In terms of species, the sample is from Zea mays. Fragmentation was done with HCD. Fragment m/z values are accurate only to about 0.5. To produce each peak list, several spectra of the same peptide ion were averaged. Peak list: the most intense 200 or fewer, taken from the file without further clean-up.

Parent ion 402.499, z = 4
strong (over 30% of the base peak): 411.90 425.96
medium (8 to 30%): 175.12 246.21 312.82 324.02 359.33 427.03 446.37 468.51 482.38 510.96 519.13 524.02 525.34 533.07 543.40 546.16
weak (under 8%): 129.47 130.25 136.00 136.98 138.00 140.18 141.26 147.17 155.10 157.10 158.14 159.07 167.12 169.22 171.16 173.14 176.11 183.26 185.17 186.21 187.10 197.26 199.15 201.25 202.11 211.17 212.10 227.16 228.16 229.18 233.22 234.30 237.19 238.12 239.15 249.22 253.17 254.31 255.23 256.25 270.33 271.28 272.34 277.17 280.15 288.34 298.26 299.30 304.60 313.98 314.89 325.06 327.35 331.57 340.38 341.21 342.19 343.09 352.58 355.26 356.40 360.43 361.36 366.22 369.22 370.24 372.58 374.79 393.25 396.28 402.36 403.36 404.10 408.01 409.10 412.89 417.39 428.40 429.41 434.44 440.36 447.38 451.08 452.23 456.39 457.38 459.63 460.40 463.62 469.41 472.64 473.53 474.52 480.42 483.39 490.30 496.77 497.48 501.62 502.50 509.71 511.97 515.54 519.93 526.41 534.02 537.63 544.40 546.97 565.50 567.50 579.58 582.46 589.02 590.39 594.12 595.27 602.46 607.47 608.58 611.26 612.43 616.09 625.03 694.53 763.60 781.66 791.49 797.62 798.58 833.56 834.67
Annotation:
425.96,b7(2+)
543.40,y5
468.51,b4
446.37,y4
175.12,y1
482.38,b8(2+)
524.02,b9-H2O(2+)
359.33,y3
533.07,b9(2+)
246.21,y2
525.34,y5-H2O
312.82,b5(2+)
607.47,b5-NH3
544.40,y5 isotope
447.38,y4 isotope
355.26,b3
608.58,b5-NH3 isotope
469.41,b4 isotope
360.43,y3 isotope
256.25,b2
327.35,a3
356.40,b3 isotope
ID: RVVLRPEITPSLAR
Posterior probability: 99%
Modified residues: none | Elemental formula: C71H127N23O19 | Matched intensity: 45%